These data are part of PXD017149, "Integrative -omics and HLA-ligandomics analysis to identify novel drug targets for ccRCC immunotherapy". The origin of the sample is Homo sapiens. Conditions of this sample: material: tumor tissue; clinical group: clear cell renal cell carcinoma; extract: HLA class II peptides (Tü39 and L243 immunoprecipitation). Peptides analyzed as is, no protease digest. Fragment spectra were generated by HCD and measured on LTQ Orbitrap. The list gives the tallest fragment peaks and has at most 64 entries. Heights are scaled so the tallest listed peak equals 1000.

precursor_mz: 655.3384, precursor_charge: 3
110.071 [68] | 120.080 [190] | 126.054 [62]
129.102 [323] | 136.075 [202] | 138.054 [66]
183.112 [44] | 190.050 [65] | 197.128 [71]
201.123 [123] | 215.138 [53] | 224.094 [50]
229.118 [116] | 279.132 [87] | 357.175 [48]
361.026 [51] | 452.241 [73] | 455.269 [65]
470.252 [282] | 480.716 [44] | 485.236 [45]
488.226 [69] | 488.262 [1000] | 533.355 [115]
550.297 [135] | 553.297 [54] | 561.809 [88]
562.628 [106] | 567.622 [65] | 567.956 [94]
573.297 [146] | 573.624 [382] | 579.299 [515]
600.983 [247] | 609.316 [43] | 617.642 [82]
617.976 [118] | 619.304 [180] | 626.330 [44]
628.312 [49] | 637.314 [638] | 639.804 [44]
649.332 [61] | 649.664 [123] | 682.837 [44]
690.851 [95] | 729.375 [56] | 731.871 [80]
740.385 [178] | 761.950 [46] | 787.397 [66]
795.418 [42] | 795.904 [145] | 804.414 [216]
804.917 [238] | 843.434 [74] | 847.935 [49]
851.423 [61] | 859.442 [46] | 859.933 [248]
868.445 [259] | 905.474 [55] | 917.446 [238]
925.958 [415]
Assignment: LDQQVEEFRRRVEPY
Estimated confidence: 99%
Alternatives: -
Mods: none
Share of listed intensity explained: 46%
Bond coverage: 9 of 14
Source protein: Apolipoprotein A-IV (APOA4, P06727)
Assignments: 120.080 [immonium F]; 136.075 [immonium Y]; 201.123 [a2]; 229.118 [b2]; 279.132 [y2]; 357.175 [b3]; 485.236 [b4]; 553.297 [y8-NH3++]; 561.809 [y8++]; 579.299 [y13+++]; 617.642 [y14+++]; 617.976 [y14+++ M+1]; 626.330 [y9++]; 649.332 [parent-H2O+++]; 649.664 [parent-NH3+++]; 690.851 [y10++]; 729.375 [b11++]; 731.871 [y11-NH3++]; 740.385 [y11++]; 795.904 [y12-NH3++]; 804.414 [y12++]; 804.917 [y12++ M+1]; 843.434 [b13++]; 859.442 [y13-H2O++]; 859.933 [y13-NH3++]; 868.445 [y13++]; 917.446 [y14-NH3++]; 925.958 [y14++]